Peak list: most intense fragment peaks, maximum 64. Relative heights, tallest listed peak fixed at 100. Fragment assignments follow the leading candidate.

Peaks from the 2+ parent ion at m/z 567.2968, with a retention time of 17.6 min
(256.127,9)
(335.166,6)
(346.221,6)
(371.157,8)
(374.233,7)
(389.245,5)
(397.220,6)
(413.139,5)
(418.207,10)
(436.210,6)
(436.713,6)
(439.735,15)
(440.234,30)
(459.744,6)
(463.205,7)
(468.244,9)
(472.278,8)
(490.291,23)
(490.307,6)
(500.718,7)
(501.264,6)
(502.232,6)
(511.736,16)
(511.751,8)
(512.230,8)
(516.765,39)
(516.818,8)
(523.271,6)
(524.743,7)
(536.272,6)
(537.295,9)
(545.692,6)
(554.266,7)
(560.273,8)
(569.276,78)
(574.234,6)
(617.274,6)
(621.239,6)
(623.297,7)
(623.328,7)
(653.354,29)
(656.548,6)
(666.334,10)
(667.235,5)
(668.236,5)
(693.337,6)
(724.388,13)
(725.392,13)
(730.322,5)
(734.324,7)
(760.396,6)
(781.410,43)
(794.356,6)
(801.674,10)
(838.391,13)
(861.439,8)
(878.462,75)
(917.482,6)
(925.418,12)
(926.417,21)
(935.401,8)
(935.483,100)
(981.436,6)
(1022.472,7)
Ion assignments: 389.245 is y3 +TLR | 490.291 is y4 +T | 653.354 is y5 +Y | 724.388 is y6 +A | 781.410 is y7 +G | 878.462 is y8 +P | 439.735 is y8(2+) | 935.483 is y9 +G | 468.244 is y9(2+) | 516.765 is y10(2+) +P | 256.127 is b3 +TPG | 472.278 is y4-18 | 861.439 is y8-17 | 335.166 is b4-18
Likeliest peptide: TPGPGAYTTLR (0.99)
Mods: none; Elemental formula: C50H80N14O16; Mass error: -7.6 ppm; Cleavages seen: 8 of 10; Observed mass: 1132.579 Da

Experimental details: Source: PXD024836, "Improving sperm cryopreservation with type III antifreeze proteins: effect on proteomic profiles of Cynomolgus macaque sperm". Experimental condition: organism: Macaca fascicularis; material: sperm. enzyme=trypsin. The mass spectrometer used for acquisition was timsTOF Pro.